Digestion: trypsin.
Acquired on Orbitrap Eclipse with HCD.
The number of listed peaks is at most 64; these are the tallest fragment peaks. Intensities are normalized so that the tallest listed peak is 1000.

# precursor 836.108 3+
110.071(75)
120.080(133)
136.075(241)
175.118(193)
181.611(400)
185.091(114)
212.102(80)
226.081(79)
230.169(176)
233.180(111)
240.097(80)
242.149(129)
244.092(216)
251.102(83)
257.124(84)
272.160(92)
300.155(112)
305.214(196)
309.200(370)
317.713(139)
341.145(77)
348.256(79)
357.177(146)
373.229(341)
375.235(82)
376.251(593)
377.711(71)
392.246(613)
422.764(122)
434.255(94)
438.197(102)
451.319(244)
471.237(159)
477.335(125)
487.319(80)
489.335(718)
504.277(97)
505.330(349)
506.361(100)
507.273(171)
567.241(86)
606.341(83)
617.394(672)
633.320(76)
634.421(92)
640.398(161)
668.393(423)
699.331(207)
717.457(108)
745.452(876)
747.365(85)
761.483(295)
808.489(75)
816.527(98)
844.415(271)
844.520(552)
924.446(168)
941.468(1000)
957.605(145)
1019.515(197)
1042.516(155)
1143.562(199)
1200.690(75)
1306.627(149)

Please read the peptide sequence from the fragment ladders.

The precursor ion (m/z 836.108, charge 3+) has a neutral mass of 2505.302 Da.

y ions, from the C-terminus, starting at water plus a proton (19.018):
y1 175.118: +156.100 = R
y3 375.235: +200.117 = a gap that fits L/I + S, or T + V (order open)
y4 504.277: +129.042 = E
y5 633.320: +129.043 = E
y6 747.365: +114.045 = N
y7 844.415: +97.050 = P
y8 941.468: +97.053 = P
y9 1042.516: +101.048 = T
y10 1143.562: +101.046 = T
y11 1306.627: +163.065 = Y
From the final y ion to the whole peptide (MH+): 1199.68 = a gap of unknown composition

The b series is read from the N-terminus and starts from a proton (1.007):
b1 376.251: +375.244 = A with the terminal +304.21
b2 489.335: +113.084 = L/I
b3 617.394: +128.059 = Q
b4 745.452: +128.058 = Q
b5 844.520: +99.068 = V
b6 957.605: +113.085 = L/I
b8 1200.690: +243.085 = a gap that fits D + Q, or E + N, or G + W (order open)

Reading, N- to C-terminus: (+304.21)-ALQQVL[243.085]YTTPPNEE[200.117]R (unresolved stretches are given as masses). I and L are not distinguished.

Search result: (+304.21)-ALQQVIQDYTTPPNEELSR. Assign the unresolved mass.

243.085 Da is QD, whose residues add up to 243.086.
200.117 Da is LS, whose residues add up to 200.116.
Calculated mass 2505.304 Da; observed 2505.302 Da.

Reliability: high, 99%
Marked peaks:
941.47	y8
745.45	b4
489.34	b2
617.39	b3
376.25	b1
844.52	b5
844.42	y7
136.08	imm Y
244.09	internal-QD
1143.56	y10
305.21	intact tag
175.12	y1
924.45	y8-NH3
471.24	y8²⁺
1042.52	y9
1306.63	y11
357.18	internal-IQD
957.61	b6
242.15	internal-LQ
300.16	internal-TTP
717.46	a4
438.20	internal-PPNE
816.53	a5
504.28	y4
567.24	internal-PPNEE
747.37	y6
257.12	internal-QQ
375.24	y3
212.10	internal-PN
348.26	a1
341.15	internal-PNE
633.32	y5
1200.69	b8